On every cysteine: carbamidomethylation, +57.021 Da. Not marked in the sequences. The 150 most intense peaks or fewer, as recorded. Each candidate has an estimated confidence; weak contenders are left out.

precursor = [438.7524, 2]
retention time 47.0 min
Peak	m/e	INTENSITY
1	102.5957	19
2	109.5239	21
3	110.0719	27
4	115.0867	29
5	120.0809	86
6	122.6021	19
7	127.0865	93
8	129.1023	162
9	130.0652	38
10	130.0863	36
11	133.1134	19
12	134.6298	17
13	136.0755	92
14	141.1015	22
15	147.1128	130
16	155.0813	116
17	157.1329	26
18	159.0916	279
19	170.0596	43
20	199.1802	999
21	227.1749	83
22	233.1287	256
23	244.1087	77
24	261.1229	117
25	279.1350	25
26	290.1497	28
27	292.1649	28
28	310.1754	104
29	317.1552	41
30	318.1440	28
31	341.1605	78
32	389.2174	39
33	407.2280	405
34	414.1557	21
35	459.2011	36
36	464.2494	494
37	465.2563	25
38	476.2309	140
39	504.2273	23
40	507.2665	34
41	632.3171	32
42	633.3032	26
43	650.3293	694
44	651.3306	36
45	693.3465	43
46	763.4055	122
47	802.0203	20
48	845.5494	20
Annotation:
* 199.1802 = a2
* 650.3293 = y5
* 464.2494 = y4
* 407.2280 = y3
* 159.0916 = imm(W)
* 233.1287 = internal-PY-CO
* 129.1023 = y1-H2O
* 147.1128 = y1
* 763.4055 = y6
* 261.1229 = internal-PY
* 155.0813 = internal-GP
* 310.1754 = y2
* 127.0865 = internal-GP-CO
* 136.0755 = imm(Y)
* 227.1749 = b2
* 341.1605 = internal-WGP
* 244.1087 = internal-WG
* 317.1552 = y5-NH3 2+
* 389.2174 = y3-H2O
* 130.0863 = y1-NH3
* 651.3306 = y5 isotope
* 292.1649 = y2-H2O
* 318.1440 = internal-GPY
* 633.3032 = y5-NH3
* 465.2563 = y4 isotope
Best match: LIWGPYK
Probability correct: 99%
Calculated mass: 875.4905 Da
Mass error: -0.3 ppm
Matched intensity: 85%
Source protein: Protein transport protein Sec31A (SEC31A, O94979)
Observed mass: 875.490 Da
Order taken from the database: none

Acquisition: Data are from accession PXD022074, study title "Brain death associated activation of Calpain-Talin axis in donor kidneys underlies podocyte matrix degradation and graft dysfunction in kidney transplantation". Taxon: Homo sapiens. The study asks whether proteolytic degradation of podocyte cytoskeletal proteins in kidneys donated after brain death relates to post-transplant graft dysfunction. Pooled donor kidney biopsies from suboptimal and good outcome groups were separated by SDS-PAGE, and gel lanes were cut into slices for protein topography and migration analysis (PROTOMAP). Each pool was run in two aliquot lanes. Conditions of this sample: run type: fraction series; material: kidney cortex biopsy, pooled; fraction: gel slice 06. The digesting enzyme was trypsin. Measurements were performed with Q Exactive HF as the instrument.